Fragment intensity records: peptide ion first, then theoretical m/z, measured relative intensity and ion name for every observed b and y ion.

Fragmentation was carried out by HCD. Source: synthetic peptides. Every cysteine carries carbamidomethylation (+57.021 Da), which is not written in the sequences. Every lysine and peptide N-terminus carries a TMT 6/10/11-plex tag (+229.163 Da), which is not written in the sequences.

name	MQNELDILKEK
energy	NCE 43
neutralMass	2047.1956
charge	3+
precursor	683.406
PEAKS
361.211 -- 97 "b1"
376.276 -- 100 "y1"
431.792 -- 15 "y3++"
488.334 -- 19 "y4++"
489.269 -- 57 "b2"
505.318 -- 62 "y2"
544.876 -- 65 "y5++"
602.389 -- 7 "y6++"
603.312 -- 34 "b3"
658.931 -- 9 "y7++"
723.453 -- 3 "y8++"
732.355 -- 58 "b4"
772.450 -- 13 "b9++"
780.474 -- 8 "y9++"
836.971 -- 5 "b10++"
844.503 -- 5 "y10++"
845.439 -- 16 "b5"
862.576 -- 18 "y3"
960.466 -- 85 "b6"
975.660 -- 15 "y4"
1073.550 -- 18 "b7"
1088.744 -- 5 "y5"
1186.634 -- 12 "b8"
1203.771 -- 8 "y6"
1316.855 -- 2 "y7"

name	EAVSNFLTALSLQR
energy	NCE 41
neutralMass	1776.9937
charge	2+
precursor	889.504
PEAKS
175.119 -- 63 "y1"
303.178 -- 11 "y2"
359.213 -- 100 "b1"
416.262 -- 9 "y3"
430.250 -- 99 "b2"
503.294 -- 15 "y4"
529.318 -- 53 "b3"
616.350 -- 31 "b4"
687.415 -- 14 "y6"
730.393 -- 78 "b5"
788.462 -- 17 "y7"
877.462 -- 61 "b6"
901.547 -- 13 "y8"
990.546 -- 20 "b7"
1048.615 -- 13 "y9"
1091.593 -- 12 "b8"
1162.658 -- 18 "y10"
1249.690 -- 29 "y11"
1275.715 -- 3 "b10"
1348.758 -- 14 "y12"
1362.747 -- 1 "b11"
1419.795 -- 22 "y13"

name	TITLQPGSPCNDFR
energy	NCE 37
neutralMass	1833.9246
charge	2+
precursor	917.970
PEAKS
175.119 -- 26 "y1"
322.187 -- 100 "y2"
331.218 -- 77 "b1"
437.214 -- 3 "y3"
444.302 -- 47 "b2"
545.350 -- 44 "b3"
551.257 -- 2 "y4"
658.434 -- 24 "b4"
786.492 -- 32 "b5"
808.341 -- 7 "y6"
895.373 -- 2 "y7"
940.567 -- 2 "b7"
952.394 -- 3 "y8"
1027.599 -- 3 "b8"
1049.447 -- 23 "y9"
1177.505 -- 3 "y10"
1290.590 -- 3 "y11"
1391.637 -- 3 "y12"
1660.820 -- 2 "b13"

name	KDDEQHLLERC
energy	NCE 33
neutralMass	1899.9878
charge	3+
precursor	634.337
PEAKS
179.048 -- 15 "y1"
294.218 -- 6 "b1++"
335.150 -- 20 "y2"
351.731 -- 80 "b2++"
409.245 -- 100 "b3++"
414.213 -- 13 "y6++"
464.192 -- 5 "y3"
473.766 -- 23 "b4++"
537.795 -- 37 "b5++"
542.764 -- 2 "y8++"
577.276 -- 22 "y4"
600.277 -- 4 "y9++"
606.325 -- 57 "b6++"
662.867 -- 26 "b7++"
690.360 -- 29 "y5"
702.455 -- 9 "b2"
719.409 -- 9 "b8++"
783.930 -- 17 "b9++"
817.482 -- 8 "b3"
827.419 -- 17 "y6"
946.525 -- 4 "b4"
955.478 -- 10 "y7"
1074.583 -- 5 "b5"
1084.520 -- 22 "y8"
1199.547 -- 15 "y9"
1314.574 -- 2 "y10"

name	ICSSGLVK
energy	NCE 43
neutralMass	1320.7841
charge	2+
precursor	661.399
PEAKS
343.254 -- 50 "b1"
376.276 -- 100 "y1"
475.344 -- 26 "y2"
503.285 -- 25 "b2"
588.428 -- 7 "y3"
590.317 -- 12 "b3"
645.450 -- 13 "y4"
677.349 -- 21 "b4"
732.482 -- 9 "y5"
734.370 -- 34 "b5"
847.455 -- 24 "b6"
946.523 -- 10 "b7"
979.544 -- 12 "y7"

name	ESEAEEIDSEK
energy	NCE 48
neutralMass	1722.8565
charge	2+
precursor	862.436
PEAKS
359.213 -- 100 "b1"
376.276 -- 50 "y1"
446.245 -- 60 "b2"
505.318 -- 8 "y2"
575.287 -- 98 "b3"
592.350 -- 36 "y3"
646.325 -- 46 "b4"
707.377 -- 9 "y4"
775.367 -- 48 "b5"
820.461 -- 4 "y5"
904.410 -- 24 "b6"
1017.494 -- 3 "b7"
1132.521 -- 6 "b8"

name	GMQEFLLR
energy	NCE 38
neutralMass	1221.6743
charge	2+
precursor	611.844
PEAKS
175.119 -- 100 "y1"
287.192 -- 13 "b1"
288.203 -- 9 "y2"
401.287 -- 5 "y3"
418.232 -- 17 "b2"
546.291 -- 21 "b3"
548.355 -- 28 "y4"
675.333 -- 71 "b4"
677.398 -- 5 "y5"
805.457 -- 5 "y6"
822.402 -- 54 "b5"
935.486 -- 30 "b6"
936.497 -- 15 "y7"
1048.570 -- 11 "b7"

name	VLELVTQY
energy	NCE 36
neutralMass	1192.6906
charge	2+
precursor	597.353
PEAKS
182.081 -- 7 "y1"
310.140 -- 3 "y2"
329.239 -- 10 "b1"
411.187 -- 1 "y3"
442.323 -- 9 "b2"
571.365 -- 73 "b3"
684.449 -- 100 "b4"
783.518 -- 37 "b5"
884.565 -- 9 "b6"

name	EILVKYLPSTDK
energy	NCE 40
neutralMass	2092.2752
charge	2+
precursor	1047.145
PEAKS
359.213 -- 79 "b1"
376.276 -- 99 "y1"
472.297 -- 76 "b2"
491.303 -- 12 "y2"
585.381 -- 100 "b3"
592.350 -- 9 "y3"
602.889 -- 11 "b6++"
659.431 -- 5 "b7++"
679.382 -- 8 "y4"
684.449 -- 53 "b4"
751.473 -- 1 "b9++"
754.958 -- 5 "y9++"
776.435 -- 93 "y5"
811.500 -- 2 "y10++"
859.511 -- 2 "b11++"
868.042 -- 2 "y11++"
889.519 -- 22 "y6"
1041.707 -- 67 "b5"
1052.583 -- 17 "y7"
1204.771 -- 39 "b6"
1317.855 -- 19 "b7"
1409.840 -- 7 "y8"
1508.909 -- 2 "y9"
1621.993 -- 2 "y10"
1718.014 -- 3 "b11"